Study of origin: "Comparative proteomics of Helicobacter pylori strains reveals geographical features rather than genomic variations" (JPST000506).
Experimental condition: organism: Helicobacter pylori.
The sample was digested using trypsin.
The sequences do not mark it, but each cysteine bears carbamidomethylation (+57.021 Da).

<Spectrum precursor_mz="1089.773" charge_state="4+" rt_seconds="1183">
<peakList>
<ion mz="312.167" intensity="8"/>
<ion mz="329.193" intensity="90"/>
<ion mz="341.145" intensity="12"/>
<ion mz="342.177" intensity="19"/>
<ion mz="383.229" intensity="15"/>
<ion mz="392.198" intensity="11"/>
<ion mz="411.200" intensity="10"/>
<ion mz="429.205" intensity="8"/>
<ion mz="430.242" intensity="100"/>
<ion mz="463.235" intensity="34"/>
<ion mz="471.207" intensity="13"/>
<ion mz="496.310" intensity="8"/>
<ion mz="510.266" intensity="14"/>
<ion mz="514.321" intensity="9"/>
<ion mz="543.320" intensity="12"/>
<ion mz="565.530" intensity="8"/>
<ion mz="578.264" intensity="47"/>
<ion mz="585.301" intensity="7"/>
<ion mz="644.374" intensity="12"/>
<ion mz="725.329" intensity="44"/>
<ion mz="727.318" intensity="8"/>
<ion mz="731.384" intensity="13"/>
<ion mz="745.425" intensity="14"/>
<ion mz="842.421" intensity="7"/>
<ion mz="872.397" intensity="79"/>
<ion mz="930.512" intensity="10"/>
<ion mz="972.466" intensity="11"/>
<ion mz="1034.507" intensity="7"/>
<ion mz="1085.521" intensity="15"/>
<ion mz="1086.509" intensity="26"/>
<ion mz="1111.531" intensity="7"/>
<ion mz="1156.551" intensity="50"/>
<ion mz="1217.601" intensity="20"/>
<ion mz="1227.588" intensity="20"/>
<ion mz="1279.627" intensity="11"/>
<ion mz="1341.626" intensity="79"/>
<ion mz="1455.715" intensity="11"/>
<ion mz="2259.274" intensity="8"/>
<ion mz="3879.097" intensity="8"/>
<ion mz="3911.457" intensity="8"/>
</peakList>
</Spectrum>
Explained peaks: {"y3 +MNK": 392.198, "y4 +A": 463.235, "y5 +N(deam)": 578.264, "y6 +F": 725.329, "y7 +F": 872.397, "y9 +NV": 1085.521, "y10 +A": 1156.551, "y11 +A": 1227.588, "y12 +N": 1341.626, "y22++": 1279.627, "b5": 514.321, "b4-H2O": 383.229, "b5-H2O": 496.310, "internal PNMQ": 471.207, "internal PNMQQQ": 727.318}
ID: VLSTIGSQTNYGTNTNFPNMQQQLTYLNAANVFFN(deam)AMNK (fairly high)
Modifications: deamidation on N35
Molecular formula: C191H291N51O62S2
Monoisotopic mass: 4355.0627 Da
Bond coverage: 11 of 38
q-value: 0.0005
Neutral mass: 4355.063 Da
Stretches of unproven order: V1-I5, G6-F17, P18-L27, N31-V32, M37-K39